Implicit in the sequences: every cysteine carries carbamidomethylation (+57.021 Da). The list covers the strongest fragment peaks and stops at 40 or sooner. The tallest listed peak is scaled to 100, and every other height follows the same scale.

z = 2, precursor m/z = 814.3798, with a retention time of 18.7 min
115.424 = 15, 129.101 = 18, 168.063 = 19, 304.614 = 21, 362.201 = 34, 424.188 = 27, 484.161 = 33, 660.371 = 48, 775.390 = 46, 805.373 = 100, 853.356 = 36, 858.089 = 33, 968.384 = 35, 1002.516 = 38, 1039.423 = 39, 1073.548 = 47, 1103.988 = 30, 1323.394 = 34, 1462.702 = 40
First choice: [Formyl]-HGTCAAQVDALNSQK (confidence 80%); other (confidence 20%)
Observed mass: 1626.745 Da
Marked peaks: 129.101 (y1-H2O), 362.201 (y3), 484.161 (b4), 660.371 (y6), 775.390 (y7), 805.373 (precursor-H2O++), 853.356 (b8), 968.384 (b9), 1002.516 (y9), 1039.423 (b10), 1073.548 (y10), 1462.702 (y14)

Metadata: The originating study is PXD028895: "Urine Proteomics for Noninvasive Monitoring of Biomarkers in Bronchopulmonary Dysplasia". The sample was sourced from Homo sapiens. Sample conditions: material: urine; time: within 72 hours of birth; extract: MStern Blotting tryptic digest. Digestion of the proteins employed trypsin. Fragmentation was carried out by HCD, with Q Exactive as the instrument.